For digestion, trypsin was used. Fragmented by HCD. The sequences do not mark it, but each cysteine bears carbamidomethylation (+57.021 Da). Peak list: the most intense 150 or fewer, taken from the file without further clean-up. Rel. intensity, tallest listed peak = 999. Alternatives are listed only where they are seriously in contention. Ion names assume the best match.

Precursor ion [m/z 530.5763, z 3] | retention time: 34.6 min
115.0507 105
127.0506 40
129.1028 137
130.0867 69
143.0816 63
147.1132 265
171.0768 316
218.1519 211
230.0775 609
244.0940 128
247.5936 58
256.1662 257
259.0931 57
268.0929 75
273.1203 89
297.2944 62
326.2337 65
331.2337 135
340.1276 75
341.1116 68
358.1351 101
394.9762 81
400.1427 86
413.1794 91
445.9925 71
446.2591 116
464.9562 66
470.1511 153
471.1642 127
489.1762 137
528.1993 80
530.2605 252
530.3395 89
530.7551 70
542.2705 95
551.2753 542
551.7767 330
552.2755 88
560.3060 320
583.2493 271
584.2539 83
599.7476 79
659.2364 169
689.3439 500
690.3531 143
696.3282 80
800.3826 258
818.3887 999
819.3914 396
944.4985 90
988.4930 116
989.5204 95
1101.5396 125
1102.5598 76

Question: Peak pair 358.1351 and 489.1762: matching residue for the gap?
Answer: For a gap of 131.0411, the match is methionine (M), with residue mass 131.0405.

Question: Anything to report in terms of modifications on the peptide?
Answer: Yes, report oxidation on P7.

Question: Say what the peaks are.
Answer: b2 115.0507, y1-H2O 129.1028, y1-NH3 130.0867, int(P[+15.9949]G-CO) 143.0816, y1 147.1132, int(P[+15.9949]G) 171.0768, y2 218.1519, b3 230.0775, int(EN) 244.0940, int(EE) 259.0931, y3 331.2337, b5-H2O 340.1276, b5 358.1351, y4 446.2591, b6-H2O 471.1642, b6 489.1762, y10-H2O^2+ 542.2705, y10^2+ 551.2753, y10^2+ isotope 551.7767, y10^2+ 2nd isotope 552.2755, y5 560.3060, b8 659.2364, y6 689.3439, y6 isotope 690.3531, y7-H2O 800.3826, y7 818.3887, y7 isotope 819.3914, y9 988.4930, y10 1101.5396

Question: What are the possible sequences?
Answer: GGDAGMP[+15.9949]GIEENDLAK (high)

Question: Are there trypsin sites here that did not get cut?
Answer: No missed sites.

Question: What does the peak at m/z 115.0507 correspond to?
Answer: m/z 115.0507 = b2; the first 2 residues (GG), charge 1+.